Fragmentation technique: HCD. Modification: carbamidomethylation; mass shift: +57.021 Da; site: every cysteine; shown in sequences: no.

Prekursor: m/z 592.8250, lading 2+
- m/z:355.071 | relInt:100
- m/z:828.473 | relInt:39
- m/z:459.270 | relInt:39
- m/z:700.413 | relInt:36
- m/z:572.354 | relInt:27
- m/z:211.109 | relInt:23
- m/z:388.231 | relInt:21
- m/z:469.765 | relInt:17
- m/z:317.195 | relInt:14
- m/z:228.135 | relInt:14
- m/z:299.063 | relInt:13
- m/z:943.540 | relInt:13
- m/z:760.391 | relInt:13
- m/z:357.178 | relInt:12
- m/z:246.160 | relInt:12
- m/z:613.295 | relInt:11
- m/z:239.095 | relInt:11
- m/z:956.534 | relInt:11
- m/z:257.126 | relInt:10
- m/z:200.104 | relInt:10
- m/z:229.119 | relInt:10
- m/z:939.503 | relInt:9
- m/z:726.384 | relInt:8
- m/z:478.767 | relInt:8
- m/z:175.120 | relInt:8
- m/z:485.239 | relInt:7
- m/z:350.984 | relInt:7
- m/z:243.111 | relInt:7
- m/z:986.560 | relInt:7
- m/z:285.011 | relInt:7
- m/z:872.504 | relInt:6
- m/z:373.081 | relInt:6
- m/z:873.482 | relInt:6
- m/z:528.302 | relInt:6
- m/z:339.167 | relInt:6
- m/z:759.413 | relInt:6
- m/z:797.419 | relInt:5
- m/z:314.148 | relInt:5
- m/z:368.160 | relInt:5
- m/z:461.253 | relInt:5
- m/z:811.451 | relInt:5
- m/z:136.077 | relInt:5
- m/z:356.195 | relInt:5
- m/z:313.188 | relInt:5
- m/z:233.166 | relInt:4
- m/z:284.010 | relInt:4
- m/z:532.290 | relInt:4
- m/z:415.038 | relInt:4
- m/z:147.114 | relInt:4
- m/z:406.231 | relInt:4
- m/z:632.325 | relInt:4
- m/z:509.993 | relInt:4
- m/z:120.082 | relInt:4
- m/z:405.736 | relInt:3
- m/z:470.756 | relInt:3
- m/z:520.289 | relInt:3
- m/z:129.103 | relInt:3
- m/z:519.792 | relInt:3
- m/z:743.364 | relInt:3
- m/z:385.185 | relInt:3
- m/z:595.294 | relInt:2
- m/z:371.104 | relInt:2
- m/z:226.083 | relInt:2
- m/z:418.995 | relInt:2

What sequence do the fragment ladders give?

The neutral mass calculated from the precursor m/z 592.8250 and charge 2+ is 1183.635 Da.

y ions: C-terminus first, starting mass water plus a proton (19.018):
y1 175.120: +156.102 = R
y2 246.160: +71.040 = A
y3 317.195: +71.035 = A
y4 388.231: +71.036 = A
y5 459.270: +71.039 = A
y6 572.354: +113.084 = L/I
y7 700.413: +128.059 = Q
y8 828.473: +128.060 = Q
y9 956.534: +128.061 = Q
Remaining mass between the last y ion and MH+: 228.11 = possibly D + L/I, or E + V, or M + P (order not shown)

The b ions, taken from the N-terminus, build up from a proton (1.007):
b2 229.119: +228.112 = possibly D + L/I, or E + V, or M + P (order not shown)
b3 357.178: +128.059 = Q
b4 485.239: +128.061 = Q
b5 613.295: +128.056 = Q
b6 726.384: +113.089 = L/I
b7 797.419: +71.035 = A
b9 939.503: +142.084 = a gap consistent with A + A
Gap between the last b ion and the whole peptide (MH+, less water): 227.13 = possibly A + R, or L/I + N, or Q + V (order not shown)

So far the sequence reads {228.112}QQQLAAAAR, with masses in place of the unread parts. L = Leu or Ile.

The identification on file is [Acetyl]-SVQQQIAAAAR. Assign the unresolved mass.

[Acetyl]-SV accounts for the 228.112 gap (calc. 228.111).
Peptide mass: 1183.631 Da (calculated).

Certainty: 0.99
Labelled peaks: y1 175.120 | b2-H2O 211.109 | int. VQ 228.135 | b2 229.119 | y2 246.160 | int. QQ 257.126 | int. QIA 313.188 | y3 317.195 | b3-H2O 339.167 | int. VQQ 356.195 | b3 357.178 | int. QQQ 385.185 | y4 388.231 | y8-NH3(2+) 406.231 | y5 459.270 | y9(2+) 478.767 | b4 485.239 | y10-NH3(2+) 519.792 | y10-NH3(2+) M+1 520.289 | y10(2+) 528.302 | y6 572.354 | b5-H2O 595.294 | b5 613.295 | y7 700.413 | b6 726.384 | b7 797.419 | y8-NH3 811.451 | y8 828.473 | b9 939.503 | y9 956.534